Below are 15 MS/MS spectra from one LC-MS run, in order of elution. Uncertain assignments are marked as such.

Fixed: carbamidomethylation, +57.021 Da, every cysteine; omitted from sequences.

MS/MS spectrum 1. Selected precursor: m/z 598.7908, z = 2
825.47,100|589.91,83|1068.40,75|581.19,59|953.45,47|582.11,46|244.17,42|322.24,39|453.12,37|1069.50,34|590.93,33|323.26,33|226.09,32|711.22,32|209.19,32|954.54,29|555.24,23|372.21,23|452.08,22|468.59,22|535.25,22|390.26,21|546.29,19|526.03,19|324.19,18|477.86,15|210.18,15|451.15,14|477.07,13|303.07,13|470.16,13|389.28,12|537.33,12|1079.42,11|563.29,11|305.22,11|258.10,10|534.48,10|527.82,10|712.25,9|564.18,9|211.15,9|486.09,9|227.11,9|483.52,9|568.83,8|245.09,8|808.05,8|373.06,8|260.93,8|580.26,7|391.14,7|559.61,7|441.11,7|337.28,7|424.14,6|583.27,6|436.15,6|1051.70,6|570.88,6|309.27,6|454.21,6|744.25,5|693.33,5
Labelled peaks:
y2: 322.24
y3: 453.12
y5: 711.22
y6: 825.47
y7: 953.45
y8: 1068.40
b2: 244.17
b3: 372.21
b4: 486.09
b6: 744.25
y2-NH3: 305.22
y3-NH3: 436.15
y5-H2O: 693.33
b2-H2O: 226.09
parent-H2O²⁺: 589.91
b3 13C: 373.06
y3 13C: 454.21
y5 13C: 712.25
y7 13C: 954.54
y8 13C: 1069.50
Putative peptide: KDKNEEMFR
ID confidence: 99%
Precursor mass error: +1.2 ppm
Organism: Bacillus subtilis
Order taken from the database: F8-R9

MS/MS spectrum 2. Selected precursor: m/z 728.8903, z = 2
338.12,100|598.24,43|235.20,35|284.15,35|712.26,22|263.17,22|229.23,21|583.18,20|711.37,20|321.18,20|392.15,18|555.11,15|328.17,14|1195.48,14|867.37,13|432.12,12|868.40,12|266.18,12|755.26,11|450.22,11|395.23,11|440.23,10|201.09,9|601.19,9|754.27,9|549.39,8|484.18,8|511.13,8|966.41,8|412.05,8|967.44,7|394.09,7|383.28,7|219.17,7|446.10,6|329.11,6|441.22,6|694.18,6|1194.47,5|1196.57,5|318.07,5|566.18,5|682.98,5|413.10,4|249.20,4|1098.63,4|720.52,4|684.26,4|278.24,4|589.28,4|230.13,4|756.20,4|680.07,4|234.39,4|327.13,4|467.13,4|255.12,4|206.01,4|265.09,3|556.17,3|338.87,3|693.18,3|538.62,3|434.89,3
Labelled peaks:
y3: 440.23
y4: 555.11
y6: 754.27
y7: 867.37
y8: 966.41
y8²⁺: 484.18
y9²⁺: 549.39
y10: 1194.47
y10²⁺: 598.24
b2: 263.17
a2: 235.20
y4 13C: 556.17
Putative peptide: VYPMVIAQDHKR
ID confidence: 99%
Precursor mass error: +0.3 ppm
Organism: Bacillus subtilis
Order taken from the database: V1-Y2, A7-Q8, H10-R12

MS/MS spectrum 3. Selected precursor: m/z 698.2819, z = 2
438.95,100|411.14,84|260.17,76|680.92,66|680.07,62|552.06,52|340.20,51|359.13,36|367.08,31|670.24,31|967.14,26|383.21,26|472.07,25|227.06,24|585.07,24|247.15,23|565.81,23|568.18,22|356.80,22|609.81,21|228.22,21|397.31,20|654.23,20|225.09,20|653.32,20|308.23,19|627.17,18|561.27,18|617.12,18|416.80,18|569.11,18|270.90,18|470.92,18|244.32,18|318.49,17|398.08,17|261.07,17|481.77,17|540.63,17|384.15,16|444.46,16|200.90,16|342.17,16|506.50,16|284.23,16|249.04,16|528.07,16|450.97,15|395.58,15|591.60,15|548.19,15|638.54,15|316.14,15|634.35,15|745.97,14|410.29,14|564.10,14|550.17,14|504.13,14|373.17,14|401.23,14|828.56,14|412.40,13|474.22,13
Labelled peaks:
y3: 367.08
y5: 568.18
b6: 680.92
Putative peptide: M[Oxidation]DMTADFSNYGK
ID confidence: 55%
Other contenders: MDM[Oxidation]TADFSNYGK [35%]
Positional isomers that this scan does not fully resolve.
Organism: Bacillus subtilis

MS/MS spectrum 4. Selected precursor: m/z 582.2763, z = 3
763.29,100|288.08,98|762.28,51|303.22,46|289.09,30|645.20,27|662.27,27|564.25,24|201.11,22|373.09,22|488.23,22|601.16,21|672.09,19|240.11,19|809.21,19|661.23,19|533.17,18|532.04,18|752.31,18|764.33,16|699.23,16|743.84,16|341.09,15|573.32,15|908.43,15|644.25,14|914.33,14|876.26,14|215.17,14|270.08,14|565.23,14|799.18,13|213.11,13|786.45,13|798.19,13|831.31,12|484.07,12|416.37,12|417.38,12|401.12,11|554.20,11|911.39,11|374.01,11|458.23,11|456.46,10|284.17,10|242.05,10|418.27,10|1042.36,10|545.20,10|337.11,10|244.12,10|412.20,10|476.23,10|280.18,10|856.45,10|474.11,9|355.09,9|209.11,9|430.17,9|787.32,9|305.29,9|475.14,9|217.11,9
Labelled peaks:
y2: 284.17
y3: 341.09
y6: 699.23
y7: 798.19
y8: 911.39
y9: 1042.36
b4: 373.09
b6²⁺: 288.08
b12²⁺: 645.20
b3-H2O: 240.11
b4-H2O: 355.09
b5 or b9²⁺: 474.11
Putative peptide: TGVDTTQMIVDQDGHK
ID confidence: 90%
Precursor mass error: -1.5 ppm
Organism: Bacillus subtilis
Order taken from the database: T1-D4, D11-Q12, H15-K16

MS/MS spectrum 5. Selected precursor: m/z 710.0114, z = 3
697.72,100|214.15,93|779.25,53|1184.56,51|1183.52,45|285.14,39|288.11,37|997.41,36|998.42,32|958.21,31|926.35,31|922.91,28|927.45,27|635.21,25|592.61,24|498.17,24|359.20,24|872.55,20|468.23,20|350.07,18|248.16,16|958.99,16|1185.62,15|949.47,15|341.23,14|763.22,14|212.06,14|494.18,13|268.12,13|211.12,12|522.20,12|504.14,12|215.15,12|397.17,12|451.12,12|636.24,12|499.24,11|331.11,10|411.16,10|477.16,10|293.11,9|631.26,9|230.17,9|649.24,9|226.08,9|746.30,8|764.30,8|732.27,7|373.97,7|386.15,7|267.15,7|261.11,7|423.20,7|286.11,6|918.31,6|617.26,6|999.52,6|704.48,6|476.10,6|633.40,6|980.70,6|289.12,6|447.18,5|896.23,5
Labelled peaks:
y2: 248.16
y3: 411.16
y4: 498.17
y5: 635.21
y6: 763.22
y7: 926.35
y8: 997.41
y9: 1183.52
y10²⁺: 649.24
y11²⁺: 697.72
y12²⁺: 779.25
y15²⁺: 922.91
y16²⁺: 958.21
b2: 214.15
b3: 285.14
b4: 386.15
y2-H2O: 230.17
y5-H2O: 617.26
y6-NH3: 746.30
b3-H2O: 267.15
b3-NH3: 268.12
b11-H2O: 1184.56
y9²⁺ or b11-H2O²⁺: 592.61
y5 13C: 636.24
y6 13C: 764.30
b11-H2O 13C: 1185.62
Putative peptide: NVATGEYPIWAYQHSYTK
ID confidence: 99%
Precursor mass error: +2.9 ppm
Organism: Bacillus subtilis
Order taken from the database: N1-V2, G5-E6, T17-K18

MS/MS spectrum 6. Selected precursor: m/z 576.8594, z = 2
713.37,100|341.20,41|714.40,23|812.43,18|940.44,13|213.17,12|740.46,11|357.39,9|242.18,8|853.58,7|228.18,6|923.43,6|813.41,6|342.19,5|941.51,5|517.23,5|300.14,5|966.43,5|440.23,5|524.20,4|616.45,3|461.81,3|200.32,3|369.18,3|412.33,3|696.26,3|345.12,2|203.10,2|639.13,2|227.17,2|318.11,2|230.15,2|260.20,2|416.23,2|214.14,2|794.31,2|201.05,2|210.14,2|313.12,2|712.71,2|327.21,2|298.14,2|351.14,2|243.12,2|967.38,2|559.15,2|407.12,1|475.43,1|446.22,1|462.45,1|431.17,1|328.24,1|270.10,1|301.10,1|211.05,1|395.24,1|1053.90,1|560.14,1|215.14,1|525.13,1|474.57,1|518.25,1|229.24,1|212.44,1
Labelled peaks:
y3: 345.12
y4: 416.23
y5: 517.23
y6: 616.45
y7: 713.37
y7²⁺: 357.39
y8: 812.43
y9: 940.44
b2: 213.17
b3: 341.20
b4: 440.23
y7-NH3: 696.26
y9-NH3: 923.43
a4: 412.33
y5 13C: 518.25
y7 13C: 714.40
y8 13C: 813.41
y9 13C: 941.51
Putative peptide: VLQVPVTAGIR
ID confidence: 99%
Precursor mass error: +1.4 ppm
Organism: Bacillus subtilis
Order taken from the database: V1-L2, G9-R11

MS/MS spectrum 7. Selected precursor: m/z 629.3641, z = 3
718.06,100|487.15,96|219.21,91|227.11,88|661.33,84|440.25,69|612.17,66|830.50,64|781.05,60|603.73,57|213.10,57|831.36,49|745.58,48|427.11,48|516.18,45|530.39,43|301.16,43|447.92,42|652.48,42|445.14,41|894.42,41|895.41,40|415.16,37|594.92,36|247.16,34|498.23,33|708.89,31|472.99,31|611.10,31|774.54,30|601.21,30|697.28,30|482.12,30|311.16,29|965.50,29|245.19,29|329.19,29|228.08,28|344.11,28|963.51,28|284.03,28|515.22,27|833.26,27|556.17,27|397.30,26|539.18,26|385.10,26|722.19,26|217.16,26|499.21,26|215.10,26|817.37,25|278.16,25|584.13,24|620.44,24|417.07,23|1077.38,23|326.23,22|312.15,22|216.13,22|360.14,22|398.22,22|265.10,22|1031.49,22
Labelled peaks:
y5: 487.15
y7: 697.28
y15²⁺: 745.58
y16²⁺: 781.05
y17²⁺: 830.50
b2: 227.11
b3: 326.23
b4: 397.30
b5: 498.23
b10: 963.51
b10²⁺: 482.12
b11²⁺: 539.18
y2-NH3: 245.19
Putative peptide: LIVATGSSPHILPIPGADK
ID confidence: 99%
Precursor mass error: +1.7 ppm
Organism: Bacillus subtilis
Order taken from the database: G6-H10, P13-I14, P15-K19

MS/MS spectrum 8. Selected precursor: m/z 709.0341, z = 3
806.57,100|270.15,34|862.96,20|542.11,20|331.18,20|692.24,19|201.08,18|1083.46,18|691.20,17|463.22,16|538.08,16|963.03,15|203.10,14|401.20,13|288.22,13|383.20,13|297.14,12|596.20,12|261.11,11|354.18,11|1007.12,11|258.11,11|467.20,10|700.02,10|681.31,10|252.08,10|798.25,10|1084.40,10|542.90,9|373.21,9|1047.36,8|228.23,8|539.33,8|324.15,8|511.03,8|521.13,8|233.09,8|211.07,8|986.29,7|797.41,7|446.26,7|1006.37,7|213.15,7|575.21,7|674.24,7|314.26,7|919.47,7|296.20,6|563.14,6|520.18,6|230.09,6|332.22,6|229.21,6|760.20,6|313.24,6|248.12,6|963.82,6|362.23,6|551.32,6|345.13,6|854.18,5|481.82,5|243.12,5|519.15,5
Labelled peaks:
y2: 331.18
y3: 446.26
y4: 575.21
y9²⁺: 551.32
y13²⁺: 806.57
y13³⁺: 538.08
y14²⁺: 862.96
y15²⁺: 919.47
y16²⁺: 963.03
b2: 201.08
b3: 288.22
b4: 401.20
y2-H2O: 313.24
y2-NH3: 314.26
b3-H2O: 270.15
b4-H2O: 383.20
a4: 373.21
Putative peptide: LSSLLPLYHWAGPDEDRR
ID confidence: 99%
Precursor mass error: +2.5 ppm
Organism: Bacillus subtilis
Order taken from the database: L1-S2, P6-H9, W10-D14

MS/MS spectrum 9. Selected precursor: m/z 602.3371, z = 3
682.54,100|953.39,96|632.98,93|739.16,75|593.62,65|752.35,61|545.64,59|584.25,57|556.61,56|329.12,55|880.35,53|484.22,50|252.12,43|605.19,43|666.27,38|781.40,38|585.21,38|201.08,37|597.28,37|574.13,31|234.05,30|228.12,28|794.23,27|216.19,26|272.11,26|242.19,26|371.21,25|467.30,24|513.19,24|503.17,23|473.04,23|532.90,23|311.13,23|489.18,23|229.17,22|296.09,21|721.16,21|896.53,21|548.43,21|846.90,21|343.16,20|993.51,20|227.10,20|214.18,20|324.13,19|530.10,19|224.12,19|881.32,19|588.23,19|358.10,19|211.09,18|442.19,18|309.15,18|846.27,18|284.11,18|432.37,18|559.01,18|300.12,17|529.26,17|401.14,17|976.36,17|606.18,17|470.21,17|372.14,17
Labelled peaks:
y4²⁺: 224.12
y6: 605.19
y7: 752.35
y8: 880.35
y9: 993.51
y10²⁺: 532.90
y11²⁺: 597.28
y12²⁺: 632.98
y13²⁺: 682.54
y14²⁺: 739.16
y16²⁺: 846.90
b2: 201.08
b3: 329.12
b4: 442.19
y3-NH3: 343.16
b3-H2O: 311.13
y6-NH3 or y11-H2O²⁺: 588.23
y6 13C: 606.18
y8 13C: 881.32
Putative peptide: LSQLVAEAIQFGTSGRK
ID confidence: 99%
Precursor mass error: +2.9 ppm
Organism: Bacillus subtilis
Order taken from the database: G12-T13, S14-K17

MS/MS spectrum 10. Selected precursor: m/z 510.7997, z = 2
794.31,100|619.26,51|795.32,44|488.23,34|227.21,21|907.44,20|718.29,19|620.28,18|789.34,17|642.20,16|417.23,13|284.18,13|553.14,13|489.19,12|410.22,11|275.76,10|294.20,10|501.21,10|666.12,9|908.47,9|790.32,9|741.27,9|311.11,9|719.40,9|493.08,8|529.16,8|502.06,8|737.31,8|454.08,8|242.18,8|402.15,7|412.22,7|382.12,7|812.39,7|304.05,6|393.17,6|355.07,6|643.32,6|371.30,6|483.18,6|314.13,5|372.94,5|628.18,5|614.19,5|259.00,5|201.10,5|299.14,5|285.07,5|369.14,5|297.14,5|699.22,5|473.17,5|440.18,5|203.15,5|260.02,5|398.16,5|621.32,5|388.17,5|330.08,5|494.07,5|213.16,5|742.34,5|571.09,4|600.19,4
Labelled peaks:
y2: 294.20
y3: 393.17
y4: 553.14
y5: 666.12
y6: 737.31
y7: 794.31
y8: 907.44
b2: 227.21
b3: 284.18
b4: 355.07
b6: 628.18
y7 13C: 795.32
y8 13C: 908.47
Putative peptide: LLGALCVFK
ID confidence: 99%
Precursor mass error: +1.1 ppm
Organism: Bacillus subtilis
Order taken from the database: F8-K9

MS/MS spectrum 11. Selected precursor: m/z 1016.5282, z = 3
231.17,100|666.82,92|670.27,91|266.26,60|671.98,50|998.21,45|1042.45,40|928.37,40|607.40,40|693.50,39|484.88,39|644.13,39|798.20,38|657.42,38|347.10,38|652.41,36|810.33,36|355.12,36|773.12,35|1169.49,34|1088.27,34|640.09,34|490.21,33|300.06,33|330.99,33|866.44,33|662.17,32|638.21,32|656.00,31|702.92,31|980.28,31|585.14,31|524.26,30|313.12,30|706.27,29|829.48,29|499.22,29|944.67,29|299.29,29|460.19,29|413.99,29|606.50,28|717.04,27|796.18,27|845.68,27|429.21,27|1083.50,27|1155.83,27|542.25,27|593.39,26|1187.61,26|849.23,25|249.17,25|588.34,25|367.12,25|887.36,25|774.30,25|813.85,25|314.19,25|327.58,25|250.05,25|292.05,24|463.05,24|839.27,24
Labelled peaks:
y3: 347.10
y4: 460.19
y6: 670.27
y9: 1042.45
y24³⁺: 928.37
b7: 798.20
b10: 1169.49
b10²⁺: 585.14
b11²⁺: 666.82
b13²⁺: 773.12
Putative peptide: KHPNSFSWANYVLYQGIDEKPLIAEK
ID confidence: 90%
Precursor mass error: +2.5 ppm
Organism: Bacillus subtilis
Order taken from the database: K1-H2, P3-S7, W8-N10, V12-L13, Y14-I17, D18-K20, P21-L22, A24-K26

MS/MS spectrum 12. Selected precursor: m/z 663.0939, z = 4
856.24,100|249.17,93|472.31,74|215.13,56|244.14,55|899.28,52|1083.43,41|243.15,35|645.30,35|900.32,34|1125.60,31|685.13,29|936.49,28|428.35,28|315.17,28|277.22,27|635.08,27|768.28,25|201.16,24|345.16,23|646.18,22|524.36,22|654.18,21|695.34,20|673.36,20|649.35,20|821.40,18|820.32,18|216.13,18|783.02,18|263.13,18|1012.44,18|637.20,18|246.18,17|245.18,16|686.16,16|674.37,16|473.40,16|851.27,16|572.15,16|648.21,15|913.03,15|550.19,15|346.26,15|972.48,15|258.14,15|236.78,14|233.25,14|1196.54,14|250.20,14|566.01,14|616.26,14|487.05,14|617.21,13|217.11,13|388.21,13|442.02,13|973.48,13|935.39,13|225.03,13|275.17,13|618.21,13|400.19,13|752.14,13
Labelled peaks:
y2: 246.18
y4: 472.31
y4²⁺: 236.78
y9: 972.48
y9²⁺: 487.05
y15²⁺: 820.32
b2: 201.16
b4²⁺: 215.13
b14²⁺: 783.02
y4 13C: 473.40
Putative peptide: VTVEYYGAQTPLNQLSSINVPEAR
ID confidence: 90%
Precursor mass error: +0.7 ppm
Organism: Bacillus subtilis
Order taken from the database: V1-T2, V3-E4, Y5-Q9, T10-Q14, S16-V20, P21-E22, A23-R24

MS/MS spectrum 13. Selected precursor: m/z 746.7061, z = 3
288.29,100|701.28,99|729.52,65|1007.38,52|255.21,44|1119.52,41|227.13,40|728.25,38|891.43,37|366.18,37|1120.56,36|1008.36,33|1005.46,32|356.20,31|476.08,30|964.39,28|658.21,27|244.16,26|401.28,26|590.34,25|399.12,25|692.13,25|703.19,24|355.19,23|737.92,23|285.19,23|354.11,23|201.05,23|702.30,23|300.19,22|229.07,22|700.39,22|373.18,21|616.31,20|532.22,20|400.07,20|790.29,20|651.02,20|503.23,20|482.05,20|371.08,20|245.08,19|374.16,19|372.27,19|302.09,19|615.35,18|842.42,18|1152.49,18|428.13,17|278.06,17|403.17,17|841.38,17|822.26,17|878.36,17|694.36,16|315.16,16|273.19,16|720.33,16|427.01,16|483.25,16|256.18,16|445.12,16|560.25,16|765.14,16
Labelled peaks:
y2: 278.06
y4: 476.08
y5: 590.34
y6: 703.19
y7: 790.29
y8: 891.43
b3: 315.16
b4: 428.13
b6: 616.31
b7: 729.52
y10²⁺ or b10²⁺: 560.25
y10 or b10: 1119.52
Putative peptide: GKEIGMIFQDPMTSLNPTMK
ID confidence: 99%
Precursor mass error: +3.1 ppm
Organism: Bacillus subtilis
Order taken from the database: G1-E3, G5-M6, F8-M12, P17-T18, M19-K20

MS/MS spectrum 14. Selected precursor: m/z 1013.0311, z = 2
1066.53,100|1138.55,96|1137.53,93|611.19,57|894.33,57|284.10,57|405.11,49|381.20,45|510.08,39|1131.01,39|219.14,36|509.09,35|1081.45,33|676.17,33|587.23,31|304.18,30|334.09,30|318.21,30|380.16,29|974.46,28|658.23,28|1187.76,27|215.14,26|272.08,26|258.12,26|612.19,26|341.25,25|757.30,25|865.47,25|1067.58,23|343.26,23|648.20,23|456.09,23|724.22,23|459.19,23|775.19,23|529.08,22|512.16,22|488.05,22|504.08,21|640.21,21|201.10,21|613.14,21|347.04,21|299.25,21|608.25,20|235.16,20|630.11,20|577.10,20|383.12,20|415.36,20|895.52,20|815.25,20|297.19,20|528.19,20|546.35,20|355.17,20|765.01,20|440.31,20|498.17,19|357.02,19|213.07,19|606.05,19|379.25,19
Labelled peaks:
y3: 381.20
y4: 510.08
y5: 611.19
y6: 724.22
y8: 894.33
y10: 1066.53
y11: 1137.53
b3: 304.18
b5: 504.08
b7: 676.17
b8: 775.19
b6-H2O: 587.23
b7-H2O: 658.23
b8-H2O: 757.30
a2: 219.14
a4: 405.11
a6: 577.10
a7: 648.20
y5 13C: 612.19
y8 13C: 895.52
y10 13C: 1067.58
Putative peptide: VFGEATAVLAGDGLLTESFK
ID confidence: 99%
Precursor mass error: +0.5 ppm
Organism: Bacillus subtilis
Order taken from the database: V1-G3, E4-A5, T6-A7, G11-D12, G13-L14, S18-K20

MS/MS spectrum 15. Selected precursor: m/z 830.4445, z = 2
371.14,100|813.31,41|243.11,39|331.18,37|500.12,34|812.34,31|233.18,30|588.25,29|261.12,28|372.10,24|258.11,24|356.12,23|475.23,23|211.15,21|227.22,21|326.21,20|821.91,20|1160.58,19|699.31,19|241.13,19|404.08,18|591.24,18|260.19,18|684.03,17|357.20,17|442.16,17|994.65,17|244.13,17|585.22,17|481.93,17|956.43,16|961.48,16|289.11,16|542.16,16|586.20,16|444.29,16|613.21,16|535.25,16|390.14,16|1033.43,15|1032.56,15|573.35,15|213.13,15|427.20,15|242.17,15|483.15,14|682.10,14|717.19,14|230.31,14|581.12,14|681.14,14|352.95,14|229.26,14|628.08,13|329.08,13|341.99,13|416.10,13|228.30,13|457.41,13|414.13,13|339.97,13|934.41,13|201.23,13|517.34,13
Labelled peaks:
y2: 260.19
y3: 331.18
y4: 444.29
y5: 591.24
y8: 961.48
y9: 1032.56
y10: 1160.58
b2: 258.11
b3: 371.14
b4: 500.12
b6: 699.31
b8: 956.43
y2-NH3: 243.11
y5-H2O: 573.35
b3 13C: 372.10
Putative peptide: CPIEQAEQLFIALK
ID confidence: 99%
Precursor mass error: +2.6 ppm
Organism: Bacillus subtilis
Order taken from the database: C1-P2, E7-Q8, L13-K14

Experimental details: The biological material was derived from Bacillus subtilis subsp. subtilis NCIB 3610 = ATCC 6051 = DSM 10. Sample details: strain: NCIB 3610; material: pellicle biofilm cells; time: 28 h. Proteins were proteolysed with trypsin. How were the ions fragmented? By HCD. Fragment masses are of low resolution, good to about 0.5 m/z.